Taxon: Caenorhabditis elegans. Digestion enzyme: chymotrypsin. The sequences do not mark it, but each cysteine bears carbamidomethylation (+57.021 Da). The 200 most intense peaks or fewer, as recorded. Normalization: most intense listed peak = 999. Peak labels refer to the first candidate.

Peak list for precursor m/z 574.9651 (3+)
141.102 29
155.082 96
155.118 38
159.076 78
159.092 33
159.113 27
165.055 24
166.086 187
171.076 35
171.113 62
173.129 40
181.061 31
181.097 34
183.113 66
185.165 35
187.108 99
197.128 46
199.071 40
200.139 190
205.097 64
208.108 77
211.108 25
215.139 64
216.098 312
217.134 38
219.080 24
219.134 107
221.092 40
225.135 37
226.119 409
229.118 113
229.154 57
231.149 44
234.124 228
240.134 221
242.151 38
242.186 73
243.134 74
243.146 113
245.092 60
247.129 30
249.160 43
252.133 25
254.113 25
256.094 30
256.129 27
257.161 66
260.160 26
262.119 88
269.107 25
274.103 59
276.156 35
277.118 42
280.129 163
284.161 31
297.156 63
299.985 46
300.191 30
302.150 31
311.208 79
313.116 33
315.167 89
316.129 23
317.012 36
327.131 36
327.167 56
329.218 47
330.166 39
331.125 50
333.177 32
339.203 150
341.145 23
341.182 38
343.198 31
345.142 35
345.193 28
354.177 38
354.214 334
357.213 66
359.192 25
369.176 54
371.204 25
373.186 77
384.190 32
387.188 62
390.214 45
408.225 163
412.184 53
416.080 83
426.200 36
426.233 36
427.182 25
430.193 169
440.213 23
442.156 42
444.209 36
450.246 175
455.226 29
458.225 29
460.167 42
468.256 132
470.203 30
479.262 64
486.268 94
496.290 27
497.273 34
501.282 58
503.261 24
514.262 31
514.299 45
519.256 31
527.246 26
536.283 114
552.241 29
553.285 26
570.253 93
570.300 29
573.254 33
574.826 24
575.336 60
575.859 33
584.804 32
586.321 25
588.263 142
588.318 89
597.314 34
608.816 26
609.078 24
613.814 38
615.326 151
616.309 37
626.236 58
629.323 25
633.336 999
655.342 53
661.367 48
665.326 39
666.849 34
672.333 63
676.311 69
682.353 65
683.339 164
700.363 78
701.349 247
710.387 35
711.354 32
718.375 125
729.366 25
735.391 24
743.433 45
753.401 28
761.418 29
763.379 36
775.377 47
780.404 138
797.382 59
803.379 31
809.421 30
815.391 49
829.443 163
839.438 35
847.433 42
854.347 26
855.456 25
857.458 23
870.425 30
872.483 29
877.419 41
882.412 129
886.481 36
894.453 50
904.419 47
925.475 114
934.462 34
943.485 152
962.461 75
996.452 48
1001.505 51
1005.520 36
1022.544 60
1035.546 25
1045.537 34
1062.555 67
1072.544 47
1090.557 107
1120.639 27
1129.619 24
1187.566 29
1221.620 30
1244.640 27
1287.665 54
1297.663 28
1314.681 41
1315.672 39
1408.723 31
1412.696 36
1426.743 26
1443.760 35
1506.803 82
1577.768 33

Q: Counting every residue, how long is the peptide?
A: Residues: 16.

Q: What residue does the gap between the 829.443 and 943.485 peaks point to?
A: The observed gap, 114.042, agrees with the residue mass of asparagine (N), 114.043.

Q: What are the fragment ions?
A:
155.082,internal PG
159.076,internal GT
166.086,y1
197.128,internal TI-H2O
200.139,internal AK
215.139,internal TI
226.119,b2-H2O
240.134,y4++
242.186,internal IK
243.146,internal KN
256.094,internal N[+0.9840]GT-H2O
257.161,internal GAK
262.119,y2-H2O
274.103,internal N[+0.9840]GT
280.129,y2
297.156,b3-H2O
302.150,internal FPG
315.167,b3
345.142,internal AN[+0.9840]GT
354.214,internal PGAK
371.204,internal GAKN
373.186,internal FPGA
387.188,internal N[+0.9840]GTI
390.214,y3-H2O
408.225,y3
412.184,b4-H2O
430.193,b4
468.256,internal PGAKN
479.262,y4
503.261,y9-NH3++
519.256,y5-NH3
536.283,y5
570.253,b6-H2O
588.263,b6
613.814,b12-H2O++
616.309,y6-NH3
633.336,y6
683.339,b7-H2O
701.349,b7
763.379,y7-NH3
780.404,y7
829.443,b8
877.419,y8-NH3
894.453,y8
925.475,b9-H2O
943.485,b9
1005.520,y9-NH3
1022.544,y9
1062.555,a10
1072.544,b10-H2O
1090.557,b10
1297.663,b13-H2O
1408.723,y13
1426.743,b14-NH3
1443.760,b14
1577.768,y15-NH3

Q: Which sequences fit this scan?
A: KDAN[+0.9840]GTIKNFPGAKNF
Probability: 98%

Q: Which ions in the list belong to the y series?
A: y1, y2, y3, y4, y5, y6, y7, y8, y9 and y13.

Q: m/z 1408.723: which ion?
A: The peak at m/z 1408.723 is y13: the last 13 residues (NGTIKNFPGAKNF), charge 1+.

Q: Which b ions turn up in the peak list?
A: b3, b4, b6, b7, b8, b9, b10 and b14.

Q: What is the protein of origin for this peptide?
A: Glutamate dehydrogenase (gdh-1, Q23621), residues 330 to 345.